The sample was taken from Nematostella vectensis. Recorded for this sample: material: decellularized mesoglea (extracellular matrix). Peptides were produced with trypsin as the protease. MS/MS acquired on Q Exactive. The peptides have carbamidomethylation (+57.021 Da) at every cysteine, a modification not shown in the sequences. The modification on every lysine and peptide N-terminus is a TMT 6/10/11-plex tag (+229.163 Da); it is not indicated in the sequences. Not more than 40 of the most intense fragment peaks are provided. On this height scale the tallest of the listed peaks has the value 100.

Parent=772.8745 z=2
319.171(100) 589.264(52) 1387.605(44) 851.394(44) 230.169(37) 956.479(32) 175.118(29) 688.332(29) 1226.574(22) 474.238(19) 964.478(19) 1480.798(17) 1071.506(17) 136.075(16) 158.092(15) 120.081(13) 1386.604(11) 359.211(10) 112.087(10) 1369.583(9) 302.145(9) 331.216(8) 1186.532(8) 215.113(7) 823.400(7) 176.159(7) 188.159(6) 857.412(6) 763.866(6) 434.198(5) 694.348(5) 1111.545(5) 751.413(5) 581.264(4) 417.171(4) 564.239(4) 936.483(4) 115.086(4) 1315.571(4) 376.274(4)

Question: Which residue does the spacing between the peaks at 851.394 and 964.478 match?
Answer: A difference of 113.084 is observed; it matches leucine or isoleucine (L/I), residue mass 113.084.

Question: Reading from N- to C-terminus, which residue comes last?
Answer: Arginine, symbol R.

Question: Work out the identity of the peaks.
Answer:
y1+ 175.118
y3+ 319.171
y4+ 434.198
y5+ 581.264
y6+ 694.348
y7+ 857.412
y8+ 956.479
y9+ 1071.506
y10+ 1186.532
b1+ 359.211
b2+ 474.238
b3+ 589.264
b4+ 688.332
b5+ 851.394
b6+ 964.478
b7+ 1111.545
b8+ 1226.574
y1-NH3+ 158.092
y2-NH3+ 215.113
y3-NH3+ 302.145
y4-NH3+ 417.171
y5-NH3+ 564.239
a1+ 331.216
a5+ 823.400
a6+ 936.483
prec-H2O++ 763.866
R-NH3 immonium 112.087
F immonium 120.081
Y immonium 136.075
whole tag 230.169

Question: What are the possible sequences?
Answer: {"EDDVYIFDSGR": "confident, 99%"}